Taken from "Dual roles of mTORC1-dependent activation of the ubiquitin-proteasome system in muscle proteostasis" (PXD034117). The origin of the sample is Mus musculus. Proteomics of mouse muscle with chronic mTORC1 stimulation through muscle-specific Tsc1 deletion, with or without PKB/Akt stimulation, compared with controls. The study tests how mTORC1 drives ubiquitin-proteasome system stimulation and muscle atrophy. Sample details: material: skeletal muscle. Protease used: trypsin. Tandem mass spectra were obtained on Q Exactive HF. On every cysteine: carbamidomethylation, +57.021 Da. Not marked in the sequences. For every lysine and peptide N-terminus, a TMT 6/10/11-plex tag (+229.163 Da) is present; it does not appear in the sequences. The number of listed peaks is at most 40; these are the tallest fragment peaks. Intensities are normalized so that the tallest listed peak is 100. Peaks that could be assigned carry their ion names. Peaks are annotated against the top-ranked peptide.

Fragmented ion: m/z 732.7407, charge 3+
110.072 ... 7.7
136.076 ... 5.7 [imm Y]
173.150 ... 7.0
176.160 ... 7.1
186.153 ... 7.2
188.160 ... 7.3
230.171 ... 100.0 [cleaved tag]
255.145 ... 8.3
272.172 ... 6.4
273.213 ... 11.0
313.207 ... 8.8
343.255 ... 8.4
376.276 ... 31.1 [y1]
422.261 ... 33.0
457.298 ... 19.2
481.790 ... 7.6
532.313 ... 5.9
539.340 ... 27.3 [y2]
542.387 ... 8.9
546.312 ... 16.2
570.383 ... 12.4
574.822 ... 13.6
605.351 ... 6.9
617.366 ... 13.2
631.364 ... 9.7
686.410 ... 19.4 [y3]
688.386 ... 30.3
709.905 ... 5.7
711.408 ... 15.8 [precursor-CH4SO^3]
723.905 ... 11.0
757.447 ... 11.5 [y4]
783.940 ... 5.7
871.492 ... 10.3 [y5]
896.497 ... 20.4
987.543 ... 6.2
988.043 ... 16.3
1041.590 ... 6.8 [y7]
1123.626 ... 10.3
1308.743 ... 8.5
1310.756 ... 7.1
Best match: M[+15.9949]YKEEGLNAFYK, 0.99
Formula: C93[13C]12H161N18[15N]3O27S | Calculated monoisotopic mass: 2195.1905 Da | Explained intensity: 40% | Organism: Mus musculus | Precursor neutral mass: 2195.200 Da | Residues the ladder does not order: M1-E5, G6-L7